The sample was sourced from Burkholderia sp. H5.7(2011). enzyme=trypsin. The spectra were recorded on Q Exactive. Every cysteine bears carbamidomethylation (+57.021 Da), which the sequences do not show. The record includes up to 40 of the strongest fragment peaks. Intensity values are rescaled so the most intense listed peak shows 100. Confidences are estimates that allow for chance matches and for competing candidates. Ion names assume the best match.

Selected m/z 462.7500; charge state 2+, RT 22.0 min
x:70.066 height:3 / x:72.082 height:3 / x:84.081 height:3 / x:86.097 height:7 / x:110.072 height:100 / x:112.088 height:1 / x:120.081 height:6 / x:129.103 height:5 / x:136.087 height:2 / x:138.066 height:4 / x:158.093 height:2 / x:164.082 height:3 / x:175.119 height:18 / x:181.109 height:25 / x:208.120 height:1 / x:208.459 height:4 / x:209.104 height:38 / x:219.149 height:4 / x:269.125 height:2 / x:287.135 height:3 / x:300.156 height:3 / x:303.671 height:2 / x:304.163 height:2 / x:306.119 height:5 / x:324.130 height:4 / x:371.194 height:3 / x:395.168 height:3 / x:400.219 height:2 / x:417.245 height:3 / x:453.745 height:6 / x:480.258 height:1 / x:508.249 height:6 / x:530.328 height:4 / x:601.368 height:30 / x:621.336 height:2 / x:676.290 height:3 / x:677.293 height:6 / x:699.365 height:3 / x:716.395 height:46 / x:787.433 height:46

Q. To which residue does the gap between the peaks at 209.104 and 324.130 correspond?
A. That is a gap of 115.026, so it matches aspartate (D) (residue mass 115.027).

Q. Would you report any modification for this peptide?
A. No modification to report.

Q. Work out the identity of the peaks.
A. 110.072 Imm-H, 787.433 y7, 716.395 y6, 209.104 b2, 601.368 y5, 181.109 a2, 175.119 y1, 86.097 Imm-L/I, 453.745 precursor-H2O++, 508.249 b5, 306.119 b3-H2O, 324.130 b3, 530.328 y4, 287.135 y2-NH3, 395.168 b4, 300.156 int(DAL), 371.194 int(ADAL), 417.245 y3, 699.365 y6-NH3, 400.219 y3-NH3, 158.093 y1-NH3, 621.336 b6, 304.163 y2, 480.258 a5, 112.088 Imm-R-NH3

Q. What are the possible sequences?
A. {"HADALIER": "99%"}

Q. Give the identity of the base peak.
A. The ion Imm-H accounts for m/z 110.072: the immonium ion of histidine.

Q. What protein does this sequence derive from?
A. Bacterioferritin (WT26_02765, A0A1B4PM04, Burkholderia cepacia), residues 54 to 61; the same sequence is also encoded elsewhere (other genes: 5).